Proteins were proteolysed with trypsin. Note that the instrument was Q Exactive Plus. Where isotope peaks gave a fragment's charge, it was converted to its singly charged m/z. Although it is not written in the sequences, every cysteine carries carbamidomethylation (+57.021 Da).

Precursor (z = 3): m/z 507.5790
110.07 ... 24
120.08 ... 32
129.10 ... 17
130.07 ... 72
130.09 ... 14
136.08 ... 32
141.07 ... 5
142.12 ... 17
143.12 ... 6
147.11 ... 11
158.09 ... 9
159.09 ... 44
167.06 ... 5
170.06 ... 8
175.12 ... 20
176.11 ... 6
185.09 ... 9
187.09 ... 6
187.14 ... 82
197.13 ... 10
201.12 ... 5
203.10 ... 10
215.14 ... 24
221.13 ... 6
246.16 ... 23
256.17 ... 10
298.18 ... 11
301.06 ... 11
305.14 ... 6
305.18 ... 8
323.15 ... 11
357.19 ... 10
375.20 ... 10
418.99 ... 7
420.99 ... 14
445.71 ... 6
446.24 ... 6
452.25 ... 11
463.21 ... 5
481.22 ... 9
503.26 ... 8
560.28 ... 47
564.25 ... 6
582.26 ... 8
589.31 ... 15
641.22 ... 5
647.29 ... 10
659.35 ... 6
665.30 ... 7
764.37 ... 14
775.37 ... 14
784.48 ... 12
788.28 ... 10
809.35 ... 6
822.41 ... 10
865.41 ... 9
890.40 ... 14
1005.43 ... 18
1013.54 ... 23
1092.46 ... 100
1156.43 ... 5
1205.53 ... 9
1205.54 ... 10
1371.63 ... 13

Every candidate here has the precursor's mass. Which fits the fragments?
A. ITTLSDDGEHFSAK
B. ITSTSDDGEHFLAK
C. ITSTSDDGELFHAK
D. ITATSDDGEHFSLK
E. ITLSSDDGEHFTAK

Option A.

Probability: 99%
Annotated peaks: 110.07 -> imm H; 120.08 -> imm F; 129.10 -> y1-H2O; 130.09 -> y1-NH3; 147.11 -> y1; 185.09 -> internal TT-H2O; 187.14 -> a2; 197.13 -> b2-H2O; 201.12 -> y2-NH3; 203.10 -> internal TT; 215.14 -> b2; 298.18 -> b3-H2O; 305.18 -> y3; 445.71 -> y8++; 452.25 -> y4; 589.31 -> y5; 775.37 -> y7; 890.40 -> y8; 1005.43 -> y9; 1092.46 -> y10; 1205.54 -> y11